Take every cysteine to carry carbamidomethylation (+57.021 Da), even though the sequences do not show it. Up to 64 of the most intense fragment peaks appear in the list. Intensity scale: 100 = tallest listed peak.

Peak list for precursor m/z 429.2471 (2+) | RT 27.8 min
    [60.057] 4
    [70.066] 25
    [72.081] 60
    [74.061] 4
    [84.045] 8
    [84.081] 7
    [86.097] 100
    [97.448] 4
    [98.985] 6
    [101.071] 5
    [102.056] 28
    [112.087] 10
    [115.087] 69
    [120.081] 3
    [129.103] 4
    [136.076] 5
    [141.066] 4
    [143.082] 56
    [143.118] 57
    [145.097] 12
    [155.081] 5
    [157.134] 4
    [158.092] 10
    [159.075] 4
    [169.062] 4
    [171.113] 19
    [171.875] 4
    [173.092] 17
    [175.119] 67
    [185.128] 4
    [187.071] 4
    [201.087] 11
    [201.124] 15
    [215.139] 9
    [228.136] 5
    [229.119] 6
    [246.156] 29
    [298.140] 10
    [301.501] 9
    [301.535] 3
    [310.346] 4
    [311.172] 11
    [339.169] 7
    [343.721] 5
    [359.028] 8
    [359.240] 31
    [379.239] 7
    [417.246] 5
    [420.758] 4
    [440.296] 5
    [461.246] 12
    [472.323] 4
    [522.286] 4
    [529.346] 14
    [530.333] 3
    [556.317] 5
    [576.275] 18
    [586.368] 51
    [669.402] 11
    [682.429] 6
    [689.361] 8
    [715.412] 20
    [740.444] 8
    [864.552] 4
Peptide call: AAEGGLLAR
P(correct): 0.99
Modified residues: none
Elemental formula: C36H64N12O12
Calculated mass: 856.4767 Da
Matched intensity: 65%
Bond coverage: 7 of 8
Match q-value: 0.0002
Protein: Phosphoenolpyruvate carboxylase (ppc, A0ABY6I6E5)
Order taken from the database: none
Annotated peaks: y1 at 175.119; y2 at 246.156; y3 at 359.240; y4 at 472.323; y5 at 529.346; y6 at 586.368; y7 at 715.412; b2 at 143.082; y1-NH3 at 158.092; a2 at 115.087; internal GL-CO at 143.118; internal LA-CO at 157.134; internal EG-CO at 159.075; internal EG-H2O at 169.062; internal GL at 171.113; internal AE-CO at 173.092; internal LA at 185.128; internal EG at 187.071; internal AE at 201.087; internal GGL at 228.136; imm. E-H2O at 84.045; imm. L/I at 86.097; imm. E at 102.056; imm. R-NH3 at 112.087

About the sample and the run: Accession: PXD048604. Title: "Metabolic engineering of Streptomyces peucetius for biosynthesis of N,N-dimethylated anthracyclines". The sample was sourced from Streptomyces peucetius subsp. caesius. Cleavage enzyme: trypsin. Note that the data were acquired on Q Exactive HF with HCD fragmentation.